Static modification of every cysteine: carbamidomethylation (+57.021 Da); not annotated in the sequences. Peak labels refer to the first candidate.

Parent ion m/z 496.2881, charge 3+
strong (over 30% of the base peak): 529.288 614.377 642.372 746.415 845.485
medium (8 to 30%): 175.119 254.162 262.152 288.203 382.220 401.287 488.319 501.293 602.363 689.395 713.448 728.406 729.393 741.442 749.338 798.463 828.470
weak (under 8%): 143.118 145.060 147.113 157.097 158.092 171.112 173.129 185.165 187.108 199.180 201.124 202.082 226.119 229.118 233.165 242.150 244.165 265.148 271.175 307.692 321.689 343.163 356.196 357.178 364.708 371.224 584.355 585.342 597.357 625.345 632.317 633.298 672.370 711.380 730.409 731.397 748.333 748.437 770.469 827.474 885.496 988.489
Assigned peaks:
* 175.119 = y1 +R
* 288.203 = y2 +L
* 401.287 = y3 +L
* 488.319 = y4 +S
* 602.363 = y5 +N
* 689.395 = y6 +S
* 746.415 = y7 +G
* 845.485 = y8 +V
* 254.162 = b2 +RP
* 382.220 = b3 +Q
* 529.288 = b4 +F
* 265.148 = b4++
* 642.372 = b5 +L
* 321.689 = b5++
* 741.442 = b6 +V
* 371.224 = b6++
* 798.463 = b7 +G
* 885.496 = b8 +S
* 158.092 = y1-NH3
* 271.175 = y2-NH3
* 584.355 = y5-H2O
* 672.370 = y6-NH3
* 728.406 = y7-H2O
* 729.393 = y7-NH3
* 364.708 = y7-H2O++
* 827.474 = y8-H2O
* 625.345 = b5-NH3
* 501.293 = a4
* 614.377 = a5
* 713.448 = a6
* 770.469 = a7
* 145.060 = int GS
* 157.097 = int VG
* 173.129 = int SL-CO
* 201.124 = int SL
* 202.082 = int SN
* 226.119 = int PQ
* 585.342 = int PQFLV
Candidates:
1. RPQFLVGSNSLLR	0.99
Chemical formula: C66H111N21O18
Monoisotopic mass: 1485.8416 Da
Cleavages seen: 11 of 12
Measured neutral mass: 1485.842 Da

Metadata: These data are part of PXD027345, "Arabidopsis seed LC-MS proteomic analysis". Sample source (organism): Arabidopsis thaliana. Proteins were subjected to digestion with trypsin. Instrument: Q Exactive HF; fragmentation: HCD.